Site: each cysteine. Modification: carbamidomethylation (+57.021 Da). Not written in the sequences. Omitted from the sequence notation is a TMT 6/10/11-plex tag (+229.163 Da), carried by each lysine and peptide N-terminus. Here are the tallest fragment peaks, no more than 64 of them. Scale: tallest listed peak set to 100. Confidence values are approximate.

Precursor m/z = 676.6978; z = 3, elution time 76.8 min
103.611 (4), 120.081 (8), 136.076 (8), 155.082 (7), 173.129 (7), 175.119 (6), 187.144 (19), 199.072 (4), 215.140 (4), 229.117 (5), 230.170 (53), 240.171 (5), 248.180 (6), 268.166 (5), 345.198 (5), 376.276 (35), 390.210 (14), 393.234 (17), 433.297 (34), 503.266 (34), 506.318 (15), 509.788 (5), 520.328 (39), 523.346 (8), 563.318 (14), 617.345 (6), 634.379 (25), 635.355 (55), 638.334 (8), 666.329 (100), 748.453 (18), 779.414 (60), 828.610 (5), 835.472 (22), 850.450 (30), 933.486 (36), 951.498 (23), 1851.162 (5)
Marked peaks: 136.076 (imm Y), 187.144 (internal TL-CO), 215.140 (internal TL), 229.117 (internal LD), 230.170 (cleaved tag), 345.198 (b1), 376.276 (y1), 433.297 (y2), 503.266 (b3), 520.328 (y3), 617.345 (y4-H2O), 635.355 (y4), 638.334 (a4), 666.329 (b4), 779.414 (b5), 835.472 (y6), 850.450 (b6), 933.486 (b7-H2O), 951.498 (b7)
First choice: DSAYLATLESLDSGK (almost certain, 99%)
PTMs: only the fixed ones; Intensity explained: 76%; Backbone bonds with an ion: 11 of 14; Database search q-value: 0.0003; Source protein: Retinal dehydrogenase 2 (aldh1a2, Q90XS8); Protein positions: 116-130; Species: Danio rerio; Order taken from the database: S2-A3, L8-E9, S10-L11

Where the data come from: The origin of the sample is Danio rerio. Conditions of this sample: material: testis; time: 21 days exposure. Peptides were generated by digestion with trypsin. Spectra from Q Exactive.